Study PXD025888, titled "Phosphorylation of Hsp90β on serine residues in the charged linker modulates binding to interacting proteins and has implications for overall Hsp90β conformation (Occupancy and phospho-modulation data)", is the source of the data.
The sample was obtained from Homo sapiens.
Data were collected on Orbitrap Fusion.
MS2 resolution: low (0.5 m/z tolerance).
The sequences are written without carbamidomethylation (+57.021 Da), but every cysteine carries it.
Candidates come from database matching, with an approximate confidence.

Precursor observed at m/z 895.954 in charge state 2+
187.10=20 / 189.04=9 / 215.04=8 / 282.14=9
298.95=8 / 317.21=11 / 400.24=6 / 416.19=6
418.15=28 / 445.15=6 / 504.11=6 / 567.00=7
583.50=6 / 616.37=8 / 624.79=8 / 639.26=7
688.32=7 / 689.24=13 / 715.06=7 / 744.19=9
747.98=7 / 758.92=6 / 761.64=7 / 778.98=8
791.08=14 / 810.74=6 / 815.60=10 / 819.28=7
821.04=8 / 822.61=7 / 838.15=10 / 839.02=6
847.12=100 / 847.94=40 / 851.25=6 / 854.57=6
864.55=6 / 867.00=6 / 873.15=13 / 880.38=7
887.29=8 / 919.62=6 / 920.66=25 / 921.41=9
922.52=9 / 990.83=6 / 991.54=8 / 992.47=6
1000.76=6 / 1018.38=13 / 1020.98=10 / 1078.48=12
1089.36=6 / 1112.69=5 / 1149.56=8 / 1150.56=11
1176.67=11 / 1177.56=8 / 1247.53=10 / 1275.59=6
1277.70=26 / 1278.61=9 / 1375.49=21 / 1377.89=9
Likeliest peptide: TSQVGAASAPAK[Label:13C(6)15N(2)]ES[Phospho]PR[Label:13C(6)15N(4)]K[Label:13C(6)15N(2)]
P(correct): 99%
Theoretical neutral mass: 1789.8934 Da
Bonds covered: 9 of 16
From protein: Treacle protein (TCOF1, Q13428)
Location: 368-384
Taxon: Homo sapiens
Assignments: 847.12 precursor-H3PO4^2+, 418.15 y3, 1277.70 y13-H3PO4, 920.66 y8-H3PO4, 1375.49 y13, 1018.38 y8, 1078.48 y10-H3PO4, 1176.67 y10, 317.21 b3, 1247.53 y11, 1278.61 y13-H3PO4 13C, 921.41 y7, 189.04 b2, 991.54 y9-H3PO4, 1149.56 y11-H3PO4, 616.37 y5-H3PO4, 298.95 b3-H2O, 1177.56 y10 13C, 639.26 y13-H3PO4^2+, 688.32 y13^2+, 1275.59 b14-H3PO4, 416.19 b4, 992.47 y9-H3PO4 13C, 1089.36 y9, 400.24 y3-H2O, 445.15 a5